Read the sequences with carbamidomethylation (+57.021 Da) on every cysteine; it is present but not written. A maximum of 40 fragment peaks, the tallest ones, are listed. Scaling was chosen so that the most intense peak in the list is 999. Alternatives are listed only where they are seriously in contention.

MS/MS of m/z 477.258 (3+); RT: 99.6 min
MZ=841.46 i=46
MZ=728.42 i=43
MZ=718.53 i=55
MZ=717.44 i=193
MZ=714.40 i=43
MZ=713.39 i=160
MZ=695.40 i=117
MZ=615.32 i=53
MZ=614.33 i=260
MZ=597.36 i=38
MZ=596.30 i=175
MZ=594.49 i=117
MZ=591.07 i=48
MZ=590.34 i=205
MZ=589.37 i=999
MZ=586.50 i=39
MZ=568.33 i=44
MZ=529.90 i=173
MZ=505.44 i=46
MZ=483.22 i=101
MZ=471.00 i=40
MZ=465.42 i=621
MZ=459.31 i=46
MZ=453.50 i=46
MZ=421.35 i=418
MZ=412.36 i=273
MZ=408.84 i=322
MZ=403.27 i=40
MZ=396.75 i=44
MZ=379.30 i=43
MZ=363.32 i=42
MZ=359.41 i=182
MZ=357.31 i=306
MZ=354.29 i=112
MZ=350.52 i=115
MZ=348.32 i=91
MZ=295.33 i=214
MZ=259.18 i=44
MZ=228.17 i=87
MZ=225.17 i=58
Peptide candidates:
* ELEEIVQPIMTK (prob. 99%)
PTMs: none | Chemical formula: C63H108N14O21S | Share of listed intensity explained: 88% | Observed mass: 1428.752 Da | Residues the ladder does not order: E1-L2, P8-I9, M10-K12
Explained peaks: 225.17 (b2-H2O), 295.33 (y5^2+), 348.32 (b6-H2O^2+), 354.29 (b3-H2O), 357.31 (b6^2+), 359.41 (y6^2+), 379.30 (y3), 408.84 (y7^2+), 412.36 (b7-H2O^2+), 421.35 (b7^2+), 465.42 (y8^2+), 483.22 (b4-H2O), 529.90 (y9^2+), 589.37 (y5), 590.34 (y5 isotope), 594.49 (y10^2+), 596.30 (b5-H2O), 597.36 (b5-H2O isotope), 614.33 (b5), 615.32 (b5 isotope), 695.40 (b6-H2O), 713.39 (b6), 714.40 (b6 isotope), 717.44 (y6), 718.53 (y6 isotope), 841.46 (b7)

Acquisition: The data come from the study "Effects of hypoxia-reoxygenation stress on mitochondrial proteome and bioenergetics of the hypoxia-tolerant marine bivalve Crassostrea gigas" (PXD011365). organism=Magallana gigas. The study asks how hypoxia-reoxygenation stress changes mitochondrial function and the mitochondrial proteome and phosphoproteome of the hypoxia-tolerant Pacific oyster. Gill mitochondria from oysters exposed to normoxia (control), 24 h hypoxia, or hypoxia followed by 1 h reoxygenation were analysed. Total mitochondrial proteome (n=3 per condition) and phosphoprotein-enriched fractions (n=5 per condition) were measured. Conditions of this sample: material: gill mitochondria; extract: phosphoprotein-enriched mitochondrial proteins. Proteins were subjected to digestion with trypsin. The peptide ions were fragmented by CID. Fragment m/z values are accurate only to about 0.5.